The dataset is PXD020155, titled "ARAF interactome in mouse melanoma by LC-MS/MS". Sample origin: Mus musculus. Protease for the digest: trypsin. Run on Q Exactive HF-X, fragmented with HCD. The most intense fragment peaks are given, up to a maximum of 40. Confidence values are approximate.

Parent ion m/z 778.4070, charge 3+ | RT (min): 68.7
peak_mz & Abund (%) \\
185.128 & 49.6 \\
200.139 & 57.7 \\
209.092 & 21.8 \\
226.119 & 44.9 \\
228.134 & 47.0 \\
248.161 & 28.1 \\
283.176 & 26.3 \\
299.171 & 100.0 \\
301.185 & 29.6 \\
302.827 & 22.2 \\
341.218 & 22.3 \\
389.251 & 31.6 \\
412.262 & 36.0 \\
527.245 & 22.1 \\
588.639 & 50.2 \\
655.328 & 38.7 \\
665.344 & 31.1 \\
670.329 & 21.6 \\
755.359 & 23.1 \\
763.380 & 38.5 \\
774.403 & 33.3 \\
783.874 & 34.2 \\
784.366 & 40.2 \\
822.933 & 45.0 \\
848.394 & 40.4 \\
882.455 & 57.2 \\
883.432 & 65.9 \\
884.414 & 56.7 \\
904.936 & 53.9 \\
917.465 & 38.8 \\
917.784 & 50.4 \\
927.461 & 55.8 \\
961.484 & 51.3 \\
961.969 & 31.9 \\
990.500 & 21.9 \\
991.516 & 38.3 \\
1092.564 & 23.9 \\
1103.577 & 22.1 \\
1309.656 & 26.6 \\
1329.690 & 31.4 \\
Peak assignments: b2 at 185.13; b3 at 299.17; int. INI at 341.22; y4 at 389.25; b4 at 412.26; y14²⁺ at 755.36; y15²⁺ at 783.87; y16²⁺ at 848.39; y17²⁺ at 904.94; y18²⁺ at 961.48; y9 at 991.52; y10 at 1092.56
Putative peptide: AINILLEGNSDTTSWETVGGKK (0.90)
Calculated mass: 2332.1911 Da
Explained intensity: 32%
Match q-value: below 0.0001
Protein: Ubiquitin-associated protein 2 (Ubap2, Q91VX2)
Location: 85-106
Protein's organism: Mus musculus
Measured neutral mass: 2332.199 Da
Order not shown by the fragments: A1-I2, N9-T12, S14-V18, G19-K22